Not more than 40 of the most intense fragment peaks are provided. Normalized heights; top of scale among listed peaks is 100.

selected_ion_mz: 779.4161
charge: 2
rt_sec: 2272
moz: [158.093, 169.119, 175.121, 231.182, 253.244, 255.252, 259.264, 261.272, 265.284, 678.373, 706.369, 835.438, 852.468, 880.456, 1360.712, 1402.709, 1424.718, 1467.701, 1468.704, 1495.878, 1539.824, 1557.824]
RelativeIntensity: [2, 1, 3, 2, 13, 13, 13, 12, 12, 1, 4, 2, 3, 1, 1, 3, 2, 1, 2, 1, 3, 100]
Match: [TMTpro]-GESQPPVQGQAR
Estimated probability: 60%
Neutral mass: 1556.818 Da
Matched peaks: 175.121: y1 | 852.468: y8 | 706.369: b4 | 158.093: y1-NH3 | 835.438: y8-NH3 | 678.373: a4 | 1557.824: precursor

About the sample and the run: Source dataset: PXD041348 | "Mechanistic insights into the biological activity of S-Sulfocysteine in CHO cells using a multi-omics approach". The sample was taken from Cricetulus griseus. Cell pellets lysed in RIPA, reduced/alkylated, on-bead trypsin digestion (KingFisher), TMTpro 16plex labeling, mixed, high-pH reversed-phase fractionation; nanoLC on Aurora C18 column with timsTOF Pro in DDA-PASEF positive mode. Conditions of this sample: run type: fraction series; strain: CHO-K1 GS; material: cells; extract: tryptic peptides, high pH reversed-phase fraction; fraction: fraction 1. Protease for the digest: trypsin. The instrument in this experiment was timsTOF Pro.